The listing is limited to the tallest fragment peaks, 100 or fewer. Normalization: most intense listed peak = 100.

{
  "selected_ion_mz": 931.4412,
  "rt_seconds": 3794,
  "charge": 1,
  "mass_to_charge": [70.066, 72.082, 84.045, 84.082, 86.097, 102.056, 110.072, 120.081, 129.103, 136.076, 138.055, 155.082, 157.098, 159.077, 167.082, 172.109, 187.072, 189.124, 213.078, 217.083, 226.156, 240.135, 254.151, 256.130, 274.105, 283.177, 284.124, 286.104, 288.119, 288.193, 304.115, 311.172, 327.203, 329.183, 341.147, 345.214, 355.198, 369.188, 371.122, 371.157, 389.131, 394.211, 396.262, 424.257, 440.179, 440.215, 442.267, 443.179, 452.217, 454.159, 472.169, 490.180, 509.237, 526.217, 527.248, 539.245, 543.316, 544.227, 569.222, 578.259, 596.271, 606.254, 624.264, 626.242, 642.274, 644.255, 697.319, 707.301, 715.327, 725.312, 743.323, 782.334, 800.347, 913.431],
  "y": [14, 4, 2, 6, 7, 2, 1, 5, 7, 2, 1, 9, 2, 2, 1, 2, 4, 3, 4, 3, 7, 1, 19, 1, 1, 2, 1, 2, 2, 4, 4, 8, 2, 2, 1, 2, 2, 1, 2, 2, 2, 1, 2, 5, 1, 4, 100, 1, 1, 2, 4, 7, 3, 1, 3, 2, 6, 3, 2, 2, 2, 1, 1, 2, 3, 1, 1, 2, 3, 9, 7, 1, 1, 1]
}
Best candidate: GESDTPGVGL
ID confidence: near certain, 99%
Mods: none | Formula: C38H62N10O17 | Explained intensity: 76% | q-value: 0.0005 | Species: Homo sapiens | Neutral mass: 930.434 Da
Peak assignments: 189.12 y2 | 288.19 y3 | 345.21 y4 | 442.27 y5 | 543.32 y6 | 187.07 b2 | 274.11 b3 | 389.13 b4 | 490.18 b5 | 644.26 b7 | 743.32 b8 | 800.35 b9 | 327.20 y4-H2O | 472.17 b5-H2O | 569.22 b6-H2O | 626.24 b7-H2O | 725.31 b8-H2O | 782.33 b9-H2O | 159.08 a2 | 715.33 a8 | 913.43 precursor-H2O | 129.10 int. GV-CO | 155.08 int. PG | 157.10 int. GV | 217.08 int. ES | 254.15 int. PGV | 256.13 int. TPG | 286.10 int. SDT-H2O | 304.12 int. SDT | 311.17 int. PGVG | 355.20 int. TPGV | 371.16 int. DTPG | 70.07 imm. P | 72.08 imm. V | 84.05 imm. E-H2O | 86.10 imm. L/I | 102.06 imm. E

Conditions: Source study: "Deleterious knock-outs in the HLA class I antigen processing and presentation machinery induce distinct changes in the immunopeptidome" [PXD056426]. The sample material stems from Homo sapiens. Sample details: strain: HAP1; material: cultured cells; extract: HLA class I immunopeptides (W6/32 immunoprecipitation). No enzymatic digestion preceded the measurement of these peptides. For these measurements the instrument was Q Exactive HF and fragmentation was done by HCD.